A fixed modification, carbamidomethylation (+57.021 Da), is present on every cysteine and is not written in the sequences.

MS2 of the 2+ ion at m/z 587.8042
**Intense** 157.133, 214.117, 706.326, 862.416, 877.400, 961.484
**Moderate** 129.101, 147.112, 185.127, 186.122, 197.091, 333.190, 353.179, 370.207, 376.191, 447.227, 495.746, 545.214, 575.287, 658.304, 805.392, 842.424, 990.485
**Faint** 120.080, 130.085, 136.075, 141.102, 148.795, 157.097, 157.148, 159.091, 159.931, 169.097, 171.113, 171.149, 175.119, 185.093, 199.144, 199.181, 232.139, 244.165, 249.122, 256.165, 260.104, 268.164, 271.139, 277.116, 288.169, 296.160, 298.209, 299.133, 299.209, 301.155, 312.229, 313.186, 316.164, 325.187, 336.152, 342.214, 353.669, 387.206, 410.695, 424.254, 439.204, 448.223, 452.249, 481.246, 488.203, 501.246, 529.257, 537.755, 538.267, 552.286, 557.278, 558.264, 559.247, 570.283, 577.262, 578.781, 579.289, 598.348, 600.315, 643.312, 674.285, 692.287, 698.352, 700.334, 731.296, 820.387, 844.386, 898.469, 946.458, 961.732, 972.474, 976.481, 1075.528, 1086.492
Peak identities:
ion	m/z
y1	147.112
y2	333.190
y3	448.223
y4	577.262
y5	692.287
y6	820.387
y6(2+)	410.695
y7	877.400
y7(2+)	439.204
y8	990.485
y8(2+)	495.746
y9(2+)	552.286
b2	185.127
b3	298.209
b6	598.348
b8	842.424
y1-H2O	129.101
y1-NH3	130.085
y2-NH3	316.164
y4-H2O	559.247
y8-H2O	972.474
a2	157.133
precursor-NH3(2+)	579.289
IGK internal	299.209
imm W	159.091
Peptide call: AIIGKDEDWK 0.90
PTMs: none
Chemical formula: C53H83N13O17
From protein: glutamate--tRNA ligase (ears-1, Q23315)
Protein positions: 632-641
Organism: Caenorhabditis elegans

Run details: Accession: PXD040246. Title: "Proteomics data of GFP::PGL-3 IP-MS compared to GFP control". Organism of origin: Caenorhabditis elegans. Peptides were produced with trypsin as the protease. The instrument in this experiment was Orbitrap Exploris 480; ions were fragmented by HCD.